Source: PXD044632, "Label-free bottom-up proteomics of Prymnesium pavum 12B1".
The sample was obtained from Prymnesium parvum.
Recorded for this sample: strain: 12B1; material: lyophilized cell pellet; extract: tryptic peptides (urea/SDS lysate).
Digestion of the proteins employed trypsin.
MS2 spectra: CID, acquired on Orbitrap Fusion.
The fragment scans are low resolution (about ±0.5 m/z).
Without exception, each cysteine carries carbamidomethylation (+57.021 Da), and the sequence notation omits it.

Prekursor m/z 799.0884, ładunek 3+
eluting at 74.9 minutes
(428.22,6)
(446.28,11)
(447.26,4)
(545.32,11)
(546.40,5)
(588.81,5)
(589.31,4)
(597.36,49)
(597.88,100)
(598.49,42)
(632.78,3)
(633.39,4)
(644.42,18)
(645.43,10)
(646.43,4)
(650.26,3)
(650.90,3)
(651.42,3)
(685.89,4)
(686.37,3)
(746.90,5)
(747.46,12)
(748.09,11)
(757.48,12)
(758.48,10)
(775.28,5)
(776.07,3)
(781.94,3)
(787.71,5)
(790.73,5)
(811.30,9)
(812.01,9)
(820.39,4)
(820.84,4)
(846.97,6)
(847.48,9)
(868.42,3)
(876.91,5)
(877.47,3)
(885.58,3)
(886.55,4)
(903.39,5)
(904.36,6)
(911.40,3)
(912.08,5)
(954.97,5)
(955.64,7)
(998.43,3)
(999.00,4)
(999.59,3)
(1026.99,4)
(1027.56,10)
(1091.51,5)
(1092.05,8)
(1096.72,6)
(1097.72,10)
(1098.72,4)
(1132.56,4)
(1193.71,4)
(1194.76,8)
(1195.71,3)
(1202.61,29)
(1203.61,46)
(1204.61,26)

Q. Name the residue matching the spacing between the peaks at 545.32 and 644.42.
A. Gap: 99.10 | Match: valine (V) | Residue mass: 99.07

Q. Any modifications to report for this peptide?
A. No reportable modification.

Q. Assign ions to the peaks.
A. 446.28 [y4] | 545.32 [y5 +V] | 644.42 [y6 +V] | 757.48 [y7 +I] | 885.58 [y9 +GA] | 1096.72 [y11 +PN] | 1193.71 [y12 +P] | 597.36 [y12²⁺] | 903.39 [b9] | 1202.61 [b12 +PMA] | 447.26 [y4+i] | 546.40 [y5+i]

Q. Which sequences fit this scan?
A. LTEGSSEAKPMAPPNGAIVVGTIR
Posterior probability: 0.99
Other contenders: n/a